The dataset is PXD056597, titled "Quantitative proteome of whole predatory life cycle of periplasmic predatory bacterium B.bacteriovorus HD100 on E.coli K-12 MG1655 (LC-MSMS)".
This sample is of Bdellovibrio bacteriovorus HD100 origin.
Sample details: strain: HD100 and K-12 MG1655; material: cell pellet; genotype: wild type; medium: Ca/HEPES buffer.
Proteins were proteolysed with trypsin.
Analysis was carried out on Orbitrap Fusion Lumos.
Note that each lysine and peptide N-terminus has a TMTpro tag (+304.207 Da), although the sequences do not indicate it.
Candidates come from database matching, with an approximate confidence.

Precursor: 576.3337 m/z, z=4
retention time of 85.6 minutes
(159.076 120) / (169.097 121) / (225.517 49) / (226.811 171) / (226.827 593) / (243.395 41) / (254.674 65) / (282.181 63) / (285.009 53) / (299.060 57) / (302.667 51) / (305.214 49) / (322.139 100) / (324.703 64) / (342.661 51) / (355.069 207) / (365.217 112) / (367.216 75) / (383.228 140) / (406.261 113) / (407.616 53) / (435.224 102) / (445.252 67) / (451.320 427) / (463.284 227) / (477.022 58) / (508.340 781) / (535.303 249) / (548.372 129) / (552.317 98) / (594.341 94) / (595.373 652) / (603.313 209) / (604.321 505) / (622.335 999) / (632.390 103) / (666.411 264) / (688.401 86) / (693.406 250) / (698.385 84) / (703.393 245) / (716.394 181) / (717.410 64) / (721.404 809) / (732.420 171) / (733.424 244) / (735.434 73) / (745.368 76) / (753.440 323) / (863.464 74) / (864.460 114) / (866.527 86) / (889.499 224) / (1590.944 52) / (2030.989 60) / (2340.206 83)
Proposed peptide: TESVPAITYGLLSASGK (confident)
Elemental formula: C91[13C]14H174N20[15N]4O32; Theoretical neutral mass: 2301.3077 Da; Error: -0.9 ppm; Share of listed intensity explained: 67%; Cleavages seen: 11 of 16; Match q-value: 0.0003; Source protein: Uncharacterized protein (Bd2587, Q6MK27); Protein's organism: Bdellovibrio bacteriovorus; Order taken from the database: P5-A6, I7-L11
Identified fragments:
  159.076 int(SA)
  169.097 int(PA)
  254.674 y2++
  282.181 int(PAI)
  305.214 whole tag
  322.139 int(TYG)
  324.703 y4-H2O++
  383.228 int(PAIT)
  406.261 b1
  435.224 int(ITYG)
  451.320 y1
  508.340 y2
  535.303 b2
  594.341 a3
  595.373 y3
  603.313 int(PAITYG)
  604.321 b3-H2O
  622.335 b3
  666.411 y4
  693.406 a4
  703.393 b4-H2O
  721.404 b4
  735.434 y5-H2O
  753.440 y5
  866.527 y6
  889.499 b6